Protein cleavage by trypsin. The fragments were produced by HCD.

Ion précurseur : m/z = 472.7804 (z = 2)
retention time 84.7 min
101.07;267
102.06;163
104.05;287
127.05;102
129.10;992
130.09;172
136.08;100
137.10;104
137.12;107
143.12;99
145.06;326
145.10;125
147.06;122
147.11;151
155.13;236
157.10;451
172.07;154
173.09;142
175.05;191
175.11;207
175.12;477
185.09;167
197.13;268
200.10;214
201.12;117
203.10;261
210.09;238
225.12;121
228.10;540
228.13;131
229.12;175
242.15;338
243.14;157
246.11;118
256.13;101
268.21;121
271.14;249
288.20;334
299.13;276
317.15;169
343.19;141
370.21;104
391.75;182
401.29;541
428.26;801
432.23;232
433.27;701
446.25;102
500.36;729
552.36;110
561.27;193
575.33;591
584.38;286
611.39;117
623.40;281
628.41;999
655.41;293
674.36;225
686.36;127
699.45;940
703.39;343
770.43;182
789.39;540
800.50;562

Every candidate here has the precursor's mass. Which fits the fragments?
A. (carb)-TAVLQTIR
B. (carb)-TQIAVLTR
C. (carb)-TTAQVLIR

C, which is (carb)-TTAQVLIR. How many b and y ions match? 5 for A, 4 for B and 11 for C.

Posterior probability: 99%
Peak assignments: y1 at 175.12 | y2 at 288.20 | y3 at 401.29 | y4 at 500.36 | y5 at 628.41 | y6 at 699.45 | y7 at 800.50 | b1 at 145.06 | b2 at 246.11 | b3 at 317.15 | b7 at 770.43 | y5-NH3 at 611.39 | y7-H2O^2 at 391.75 | b2-H2O at 228.10 | b3-H2O at 299.13 | imm(Q) at 101.07